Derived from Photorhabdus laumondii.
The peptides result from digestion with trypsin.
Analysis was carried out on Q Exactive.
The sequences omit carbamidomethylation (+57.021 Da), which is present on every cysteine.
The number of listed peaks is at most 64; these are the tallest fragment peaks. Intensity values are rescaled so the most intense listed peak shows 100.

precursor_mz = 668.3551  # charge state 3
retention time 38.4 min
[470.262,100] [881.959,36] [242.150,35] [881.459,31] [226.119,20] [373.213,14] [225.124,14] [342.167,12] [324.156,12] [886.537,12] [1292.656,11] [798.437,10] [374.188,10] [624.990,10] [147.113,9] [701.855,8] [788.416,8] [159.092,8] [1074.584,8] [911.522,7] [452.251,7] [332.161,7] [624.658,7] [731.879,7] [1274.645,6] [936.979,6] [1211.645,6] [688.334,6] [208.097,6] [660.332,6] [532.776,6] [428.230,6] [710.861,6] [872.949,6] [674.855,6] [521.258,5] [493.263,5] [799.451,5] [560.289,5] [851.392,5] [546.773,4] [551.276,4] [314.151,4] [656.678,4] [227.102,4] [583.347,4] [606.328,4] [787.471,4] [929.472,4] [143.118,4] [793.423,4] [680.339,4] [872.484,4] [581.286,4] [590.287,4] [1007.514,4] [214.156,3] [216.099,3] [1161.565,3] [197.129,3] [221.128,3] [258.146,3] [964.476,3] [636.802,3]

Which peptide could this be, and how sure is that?
LQWLNHHYINTLPPEK
Confidence in the match: 0.99

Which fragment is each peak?
ion	m/z
y1	147.113
y4	470.262
y5	583.347
y7	798.437
y8	911.522
y9	1074.584
y10	1211.645
y10(2+)	606.328
y11(2+)	674.855
y12(2+)	731.879
y13(2+)	788.416
y14(2+)	881.459
b2	242.150
b3	428.230
b7	929.472
b8(2+)	546.773
b10(2+)	660.332
b11(2+)	710.861
y2-H2O	258.146
y4-H2O	452.251
y14-NH3(2+)	872.949
y15-NH3(2+)	936.979
b2-NH3	225.124
b11-H2O(2+)	701.855
a2	214.156
internal PE	227.102
internal PPE	324.156
internal WLNH	551.276
immonium W	159.092
y7 iso1	799.451
y14(2+) iso1	881.959
Probable second peptide in the scan: ASGIDVIFDDRK, 2+, precursor 668.35. Ions: b3 216.099, y5 680.339, y6 793.423, y8 1007.514